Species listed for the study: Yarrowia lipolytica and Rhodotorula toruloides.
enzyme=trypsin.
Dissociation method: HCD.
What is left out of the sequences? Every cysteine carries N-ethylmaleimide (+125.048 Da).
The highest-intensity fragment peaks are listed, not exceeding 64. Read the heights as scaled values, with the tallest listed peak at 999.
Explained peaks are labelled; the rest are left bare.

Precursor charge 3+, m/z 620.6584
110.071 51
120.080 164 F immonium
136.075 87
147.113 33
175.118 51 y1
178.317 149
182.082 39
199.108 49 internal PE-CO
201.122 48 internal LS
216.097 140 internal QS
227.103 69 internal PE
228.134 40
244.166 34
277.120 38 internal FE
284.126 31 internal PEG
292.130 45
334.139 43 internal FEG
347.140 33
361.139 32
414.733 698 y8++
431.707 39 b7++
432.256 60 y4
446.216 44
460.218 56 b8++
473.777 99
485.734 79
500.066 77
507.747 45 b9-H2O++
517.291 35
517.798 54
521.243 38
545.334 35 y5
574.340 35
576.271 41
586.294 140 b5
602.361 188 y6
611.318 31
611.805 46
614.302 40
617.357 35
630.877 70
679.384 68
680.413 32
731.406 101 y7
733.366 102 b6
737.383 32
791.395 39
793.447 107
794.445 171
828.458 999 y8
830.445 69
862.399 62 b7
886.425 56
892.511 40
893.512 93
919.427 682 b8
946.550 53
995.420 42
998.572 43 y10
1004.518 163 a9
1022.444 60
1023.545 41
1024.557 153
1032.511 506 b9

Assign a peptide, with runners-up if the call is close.
RDQSVFEGLPEGLSLGR (confidence 99%)

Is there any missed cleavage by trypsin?
Yes; the enzyme missed 1, after R1.